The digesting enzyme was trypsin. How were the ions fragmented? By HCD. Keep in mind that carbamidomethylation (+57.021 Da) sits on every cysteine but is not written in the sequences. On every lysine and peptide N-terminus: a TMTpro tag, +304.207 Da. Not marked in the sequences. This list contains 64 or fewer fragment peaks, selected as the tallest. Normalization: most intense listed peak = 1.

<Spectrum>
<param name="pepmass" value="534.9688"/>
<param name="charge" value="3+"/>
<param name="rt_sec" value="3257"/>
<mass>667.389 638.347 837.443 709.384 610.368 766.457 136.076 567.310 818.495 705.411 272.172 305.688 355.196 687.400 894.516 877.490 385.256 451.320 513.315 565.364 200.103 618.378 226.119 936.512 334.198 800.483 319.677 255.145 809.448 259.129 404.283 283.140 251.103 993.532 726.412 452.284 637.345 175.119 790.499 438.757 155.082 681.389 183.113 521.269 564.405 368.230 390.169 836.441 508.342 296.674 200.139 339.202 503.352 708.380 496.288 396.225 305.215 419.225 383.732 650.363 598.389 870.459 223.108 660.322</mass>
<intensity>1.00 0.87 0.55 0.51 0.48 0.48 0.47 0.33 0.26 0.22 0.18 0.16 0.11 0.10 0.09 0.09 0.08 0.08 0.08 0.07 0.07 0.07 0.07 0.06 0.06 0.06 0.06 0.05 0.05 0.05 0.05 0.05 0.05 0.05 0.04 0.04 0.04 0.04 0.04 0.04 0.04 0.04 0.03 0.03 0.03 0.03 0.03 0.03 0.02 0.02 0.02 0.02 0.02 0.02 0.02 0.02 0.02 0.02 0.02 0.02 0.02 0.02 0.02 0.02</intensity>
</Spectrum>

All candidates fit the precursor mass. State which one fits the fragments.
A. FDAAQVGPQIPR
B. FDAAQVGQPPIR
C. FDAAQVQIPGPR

Final answer: A, FDAAQVGPQIPR.

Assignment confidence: confident, 99%
Assigned peaks:
* 667.389 = y6
* 638.347 = b3
* 837.443 = b5
* 709.384 = b4
* 610.368 = y5
* 766.457 = y7
* 567.310 = b2
* 272.172 = y2
* 305.688 = y5^2
* 894.516 = y8
* 877.490 = y8-17
* 385.256 = y3
* 513.315 = y4
* 200.103 = AQ internal
* 226.119 = PQ internal
* 936.512 = b6
* 334.198 = y6^2
* 255.145 = y2-17
* 809.448 = a5
* 283.140 = GPQ internal
* 993.532 = b7
* 452.284 = b1
* 175.119 = y1
* 155.082 = GP internal
* 681.389 = a4
* 368.230 = y3-17
* 339.202 = PQI internal
* 496.288 = y4-17
* 396.225 = GPQI internal
* 305.215 = intact tag
* 383.732 = y7^2
* 650.363 = y6-17